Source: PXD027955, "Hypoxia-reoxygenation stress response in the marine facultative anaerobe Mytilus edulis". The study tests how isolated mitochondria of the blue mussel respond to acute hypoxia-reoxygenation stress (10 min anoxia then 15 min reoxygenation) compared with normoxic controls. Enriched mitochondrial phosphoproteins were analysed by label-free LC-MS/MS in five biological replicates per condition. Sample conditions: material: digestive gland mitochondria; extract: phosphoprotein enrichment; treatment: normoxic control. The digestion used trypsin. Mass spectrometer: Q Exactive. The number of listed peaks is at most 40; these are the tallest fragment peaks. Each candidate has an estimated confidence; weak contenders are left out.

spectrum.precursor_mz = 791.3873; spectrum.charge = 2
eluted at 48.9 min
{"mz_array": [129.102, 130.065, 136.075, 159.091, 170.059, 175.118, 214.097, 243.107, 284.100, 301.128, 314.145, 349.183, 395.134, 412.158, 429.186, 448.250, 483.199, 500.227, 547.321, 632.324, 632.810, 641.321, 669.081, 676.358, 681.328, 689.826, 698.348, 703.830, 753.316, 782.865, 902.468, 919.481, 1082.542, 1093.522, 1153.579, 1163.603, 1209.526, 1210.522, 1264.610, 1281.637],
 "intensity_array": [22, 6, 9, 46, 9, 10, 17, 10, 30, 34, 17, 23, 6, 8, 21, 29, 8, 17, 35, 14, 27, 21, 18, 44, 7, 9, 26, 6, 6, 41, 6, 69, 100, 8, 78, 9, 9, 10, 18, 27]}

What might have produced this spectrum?
WNQAYKDEVVSSR
Match probability: 0.99
Other possibilities: none in contention

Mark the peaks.
136.075 is imm(Y), 159.091 is imm(W), 175.118 is y1, 243.107 is int(NQ), 284.100 is b2-NH3, 301.128 is b2, 314.145 is int(NQA), 349.183 is y3, 412.158 is b3-NH3, 429.186 is b3, 448.250 is y4, 483.199 is b4-NH3, 500.227 is b4, 547.321 is y5, 632.810 is y11-NH3++, 641.321 is y11++, 676.358 is y6, 689.826 is y12-NH3++, 698.348 is y12++, 782.865 is parent-NH3++, 919.481 is y8, 1082.542 is y9, 1153.579 is y10, 1264.610 is y11-NH3, 1281.637 is y11

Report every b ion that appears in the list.
b2, b3 and b4.

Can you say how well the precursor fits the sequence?
Error in ppm: +1.1 (calculated m/z 791.3864).

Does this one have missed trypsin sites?
Total missed: 1 (after K6).

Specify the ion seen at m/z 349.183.
At m/z 349.183 the ion is y3, which denotes the last 3 residues (SSR), charge 1+.